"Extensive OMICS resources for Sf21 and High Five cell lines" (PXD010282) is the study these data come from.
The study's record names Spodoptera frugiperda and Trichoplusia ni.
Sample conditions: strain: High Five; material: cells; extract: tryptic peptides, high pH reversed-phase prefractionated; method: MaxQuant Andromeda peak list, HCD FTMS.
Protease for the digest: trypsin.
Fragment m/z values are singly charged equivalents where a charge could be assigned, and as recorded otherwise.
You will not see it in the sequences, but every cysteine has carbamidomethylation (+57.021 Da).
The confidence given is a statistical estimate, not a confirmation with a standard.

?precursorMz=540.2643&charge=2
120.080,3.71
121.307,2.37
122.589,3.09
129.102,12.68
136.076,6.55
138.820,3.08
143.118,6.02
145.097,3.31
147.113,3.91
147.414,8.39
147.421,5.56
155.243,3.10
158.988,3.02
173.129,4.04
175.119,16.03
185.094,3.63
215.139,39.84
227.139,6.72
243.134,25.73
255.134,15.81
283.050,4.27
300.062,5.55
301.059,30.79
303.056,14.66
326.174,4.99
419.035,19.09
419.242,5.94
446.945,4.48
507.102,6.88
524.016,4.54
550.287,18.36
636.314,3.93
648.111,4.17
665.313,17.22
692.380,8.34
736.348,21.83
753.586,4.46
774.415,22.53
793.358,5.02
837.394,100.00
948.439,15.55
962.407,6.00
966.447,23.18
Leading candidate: IETADMMLR (confident)
Theoretical neutral mass: 1078.5151 Da
Intensity explained: 55%
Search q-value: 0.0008
Residues whose order the peaks leave open: M7-L8
Ions assigned:
ion	m/z
y1	175.119
a2	215.139
b2	243.134
b3-H2O	326.174
y3	419.242
y4	550.287
y5	665.313
y6	736.348
y7	837.394
y8-H2O	948.439
y8	966.447